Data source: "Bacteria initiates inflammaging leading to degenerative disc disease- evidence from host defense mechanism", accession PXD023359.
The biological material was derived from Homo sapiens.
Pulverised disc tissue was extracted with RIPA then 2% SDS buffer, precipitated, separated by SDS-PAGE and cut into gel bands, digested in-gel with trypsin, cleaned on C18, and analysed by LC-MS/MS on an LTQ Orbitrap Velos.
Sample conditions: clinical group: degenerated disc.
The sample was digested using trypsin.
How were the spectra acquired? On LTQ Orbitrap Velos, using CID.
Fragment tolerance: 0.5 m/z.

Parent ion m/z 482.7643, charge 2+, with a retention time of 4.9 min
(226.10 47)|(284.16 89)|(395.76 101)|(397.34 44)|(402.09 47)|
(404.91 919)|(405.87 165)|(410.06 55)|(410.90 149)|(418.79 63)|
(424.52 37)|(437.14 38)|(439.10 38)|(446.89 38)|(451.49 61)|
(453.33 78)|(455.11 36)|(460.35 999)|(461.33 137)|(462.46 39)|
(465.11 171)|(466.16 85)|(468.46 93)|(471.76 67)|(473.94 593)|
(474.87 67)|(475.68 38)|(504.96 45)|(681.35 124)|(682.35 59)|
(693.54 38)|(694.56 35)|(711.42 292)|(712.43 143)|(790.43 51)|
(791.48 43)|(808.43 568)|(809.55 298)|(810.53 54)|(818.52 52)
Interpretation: [Carbamidomethyl]-VPGGLAEHK, high
Mods: carbamidomethylation on the N-terminus | Calculated monoisotopic mass: 963.5138 Da | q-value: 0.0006 | Protein match: Decorin (DCN, P07585) | Protein positions: 284-292 | Protein's organism: Homo sapiens | Neutral mass: 963.514 Da
Assignments:
a2+ 226.10
y2+ 284.16
y8-H2O++ 395.76
y8++ 404.91
a5+ 453.33
precursor-H2O++ 473.94
b7+ 681.35
b7+ M+1 682.35
y7+ 711.42
y7+ M+1 712.43
y8+ 808.43
y8+ M+1 809.55
b8+ 818.52